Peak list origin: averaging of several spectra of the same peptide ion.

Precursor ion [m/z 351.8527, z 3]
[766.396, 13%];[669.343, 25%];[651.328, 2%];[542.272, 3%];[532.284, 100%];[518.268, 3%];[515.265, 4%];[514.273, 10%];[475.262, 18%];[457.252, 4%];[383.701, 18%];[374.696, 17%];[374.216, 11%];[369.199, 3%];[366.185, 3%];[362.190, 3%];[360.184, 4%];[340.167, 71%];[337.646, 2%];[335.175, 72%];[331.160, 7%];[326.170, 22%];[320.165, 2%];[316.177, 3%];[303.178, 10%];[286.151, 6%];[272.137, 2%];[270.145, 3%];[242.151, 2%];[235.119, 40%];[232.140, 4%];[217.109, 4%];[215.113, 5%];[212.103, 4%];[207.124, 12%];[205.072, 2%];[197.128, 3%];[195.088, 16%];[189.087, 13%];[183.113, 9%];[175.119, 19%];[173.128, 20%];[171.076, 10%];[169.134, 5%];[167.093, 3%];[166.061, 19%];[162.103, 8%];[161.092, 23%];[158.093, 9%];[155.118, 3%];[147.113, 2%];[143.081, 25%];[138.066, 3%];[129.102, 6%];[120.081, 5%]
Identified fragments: 175.119 -> y1; 232.140 -> y2; 303.178 -> y3; 374.216 -> y4; 475.262 -> y5; 532.284 -> y6; 669.343 -> y7; 335.175 -> y7++; 766.396 -> y8; 383.701 -> y8++; 189.087 -> b2; 158.093 -> y1-NH3; 215.113 -> y2-NH3; 286.151 -> y3-NH3; 457.252 -> y5-H2O; 514.273 -> y6-H2O; 651.328 -> y7-H2O; 326.170 -> y7-H2O++; 374.696 -> y8-H2O++; 171.076 -> b2-H2O; 270.145 -> b3-H2O; 161.092 -> a2; 143.081 -> internal AA; 167.093 -> internal HG-CO; 169.134 -> internal VP-CO; 195.088 -> internal HG; 197.128 -> internal VP; 207.124 -> internal PH-CO; 235.119 -> internal PH
Likeliest peptide: STVPHGTAAGR (secure)
Modified residues: none
Chemical formula: C43H72N16O15
Share of listed intensity explained: 72%
Bonds covered: 9 of 10
Order not fixed by the main ion series: S1-T2

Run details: The analysed material came from Escherichia coli. Ion dissociation was performed by HCD.